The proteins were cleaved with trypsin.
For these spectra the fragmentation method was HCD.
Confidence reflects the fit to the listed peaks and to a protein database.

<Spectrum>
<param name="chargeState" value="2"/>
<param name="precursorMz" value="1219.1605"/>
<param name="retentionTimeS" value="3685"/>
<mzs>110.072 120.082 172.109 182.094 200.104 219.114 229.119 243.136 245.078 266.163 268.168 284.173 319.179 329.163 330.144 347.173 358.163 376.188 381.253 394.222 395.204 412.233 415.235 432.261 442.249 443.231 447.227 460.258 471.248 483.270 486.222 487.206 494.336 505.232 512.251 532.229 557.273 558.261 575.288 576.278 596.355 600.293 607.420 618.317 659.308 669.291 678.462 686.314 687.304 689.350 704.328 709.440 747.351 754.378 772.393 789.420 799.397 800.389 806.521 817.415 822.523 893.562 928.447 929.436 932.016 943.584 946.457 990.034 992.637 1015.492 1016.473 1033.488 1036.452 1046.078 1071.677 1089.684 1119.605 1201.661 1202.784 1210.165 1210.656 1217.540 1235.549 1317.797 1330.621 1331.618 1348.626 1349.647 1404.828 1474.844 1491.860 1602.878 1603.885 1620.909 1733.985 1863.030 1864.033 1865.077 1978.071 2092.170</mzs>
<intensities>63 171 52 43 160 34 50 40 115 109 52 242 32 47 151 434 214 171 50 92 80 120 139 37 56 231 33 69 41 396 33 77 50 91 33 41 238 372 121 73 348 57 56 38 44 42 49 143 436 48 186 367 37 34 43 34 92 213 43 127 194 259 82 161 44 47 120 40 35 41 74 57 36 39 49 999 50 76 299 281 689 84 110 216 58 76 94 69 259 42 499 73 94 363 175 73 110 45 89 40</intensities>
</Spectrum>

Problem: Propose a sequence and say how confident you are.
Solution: QAFLDELESSDLPVALLLAQHK, 0.99

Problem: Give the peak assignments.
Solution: 284.173 [y2]; 412.233 [y3]; 483.270 [y4]; 596.355 [y5]; 709.440 [y6]; 822.523 [y7]; 893.562 [y8]; 992.637 [y9]; 1089.684 [y10]; 1317.797 [y12]; 1404.828 [y13]; 1491.860 [y14]; 1620.909 [y15]; 1733.985 [y16]; 1863.030 [y17]; 932.016 [y17^2]; 1978.071 [y18]; 1046.078 [y19^2]; 1119.605 [y20^2]; 200.104 [b2]; 347.173 [b3]; 460.258 [b4]; 575.288 [b5]; 704.328 [b6]; 817.415 [b7]; 946.457 [b8]; 1033.488 [b9]; 1235.549 [b11]; 1348.626 [b12]; 266.163 [y2-H2O]; 394.222 [y3-H2O]; 395.204 [y3-NH3]; 1474.844 [y14-NH3]; 1603.885 [y15-NH3]; 182.094 [b2-H2O]; 329.163 [b3-H2O]; 330.144 [b3-NH3]; 442.249 [b4-H2O]; 443.231 [b4-NH3]; 557.273 [b5-H2O]; 558.261 [b5-NH3]; 686.314 [b6-H2O]; 687.304 [b6-NH3]; 799.397 [b7-H2O]; 800.389 [b7-NH3]; 928.447 [b8-H2O]; 929.436 [b8-NH3]; 1217.540 [b11-H2O]; 1330.621 [b12-H2O]; 1331.618 [b12-NH3]; 172.109 [a2]; 319.179 [a3]; 432.261 [a4]; 789.420 [a7]; 1210.656 [prec-NH3^2]; 219.114 [int AF]; 229.119 [int LD]; 243.136 [int EL]; 245.078 [int DE]; 268.168 [int PVA]; 358.163 [int LDE]; 376.188 [int FLD]; 381.253 [int LPVA]; 447.227 [int AFLD]; 471.248 [int LDEL]; 487.206 [int DELE]; 494.336 [int PVALL]; 505.232 [int FLDE]; 607.420 [int PVALLL]; 110.072 [Imm-H]; 120.082 [Imm-F]; 1864.033 [y17 isotope]